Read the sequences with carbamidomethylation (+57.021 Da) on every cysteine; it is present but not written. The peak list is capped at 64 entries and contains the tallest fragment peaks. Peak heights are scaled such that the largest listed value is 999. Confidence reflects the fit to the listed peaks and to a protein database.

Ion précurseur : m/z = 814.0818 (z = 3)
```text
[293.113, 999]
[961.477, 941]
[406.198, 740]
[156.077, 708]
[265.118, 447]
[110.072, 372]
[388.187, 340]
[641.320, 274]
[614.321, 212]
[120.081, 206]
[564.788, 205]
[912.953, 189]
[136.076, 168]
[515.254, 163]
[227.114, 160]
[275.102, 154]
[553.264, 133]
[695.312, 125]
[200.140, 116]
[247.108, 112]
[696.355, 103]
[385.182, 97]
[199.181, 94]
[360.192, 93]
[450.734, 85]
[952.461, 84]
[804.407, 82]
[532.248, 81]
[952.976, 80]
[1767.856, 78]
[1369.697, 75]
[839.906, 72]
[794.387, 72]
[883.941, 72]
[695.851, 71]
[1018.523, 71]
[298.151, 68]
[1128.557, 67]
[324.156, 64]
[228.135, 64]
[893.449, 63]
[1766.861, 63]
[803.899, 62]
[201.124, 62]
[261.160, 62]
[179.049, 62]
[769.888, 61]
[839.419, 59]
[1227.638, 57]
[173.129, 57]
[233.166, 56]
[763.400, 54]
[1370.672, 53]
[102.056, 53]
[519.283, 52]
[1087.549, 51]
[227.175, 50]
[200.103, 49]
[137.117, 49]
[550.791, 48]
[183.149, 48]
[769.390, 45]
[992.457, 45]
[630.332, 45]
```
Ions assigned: 293.11 (b2+); 961.48 (y17++); 406.20 (b3+); 156.08 (y1+); 265.12 (a2+); 110.07 (imm. H); 388.19 (b3-H2O+); 120.08 (imm. F); 912.95 (y16++); 136.08 (imm. Y); 227.11 (y2+); 275.10 (b2-H2O+); 553.26 (internal PPETQ); 695.31 (y6+); 385.18 (y4+); 199.18 (internal LL-CO); 952.46 (y17-H2O++); 532.25 (y5+); 952.98 (y17-NH3++); 1369.70 (y12+); 794.39 (y7+); 298.15 (y3+); 324.16 (internal PPE); 893.45 (y8+); 102.06 (a1+); 519.28 (b4+); 227.18 (internal LL)
Rank 1: EYLLPPETQPLHEVVYFSAAH
Reliability: near certain, 99%
Mods: none; Chemical formula: C115H166N26O33; Precursor mass error: +5.1 ppm; Share of listed intensity explained: 69%; Taxon: Homo sapiens; Neutral mass: 2439.224 Da

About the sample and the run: The analysed material came from Homo sapiens. Sample conditions: material: formalin-fixed paraffin-embedded tumor tissue; clinical group: diffuse large B-cell lymphoma; mixed: patient tumor and super-SILAC cell line standard; extract: tryptic peptides, strong anion exchange fractionation. Frag. method: HCD.